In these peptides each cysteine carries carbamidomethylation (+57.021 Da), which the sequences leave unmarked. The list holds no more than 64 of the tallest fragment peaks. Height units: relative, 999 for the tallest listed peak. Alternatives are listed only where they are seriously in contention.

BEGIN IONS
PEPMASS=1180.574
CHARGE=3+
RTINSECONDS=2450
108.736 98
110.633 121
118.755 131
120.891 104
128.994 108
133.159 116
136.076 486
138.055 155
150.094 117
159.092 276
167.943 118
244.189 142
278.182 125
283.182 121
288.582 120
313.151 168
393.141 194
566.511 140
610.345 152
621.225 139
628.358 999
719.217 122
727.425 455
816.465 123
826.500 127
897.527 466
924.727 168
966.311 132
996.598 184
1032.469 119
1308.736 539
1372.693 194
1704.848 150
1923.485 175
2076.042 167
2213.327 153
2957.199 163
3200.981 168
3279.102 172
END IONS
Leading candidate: YNDYLEVQEM(ox)TDITWLNSPSQVAVVPWGLR
Match probability: 60%
Observed mass: 3538.700 Da
Labelled peaks: y5 628.358, y6 727.425, y7 826.500, y8 897.527, y9 996.598, y12 1308.736, b3 393.141, PSQ internal 313.151, Imm-Y 136.076, Imm-W 159.092

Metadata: Sample source (organism): Homo sapiens. Sample details: method: PRM, Q Exactive, gel band 75-150 kDa; material: recombinant human full-length alpha-Klotho protein (control). The digestion used trypsin. Ions fragmented via HCD.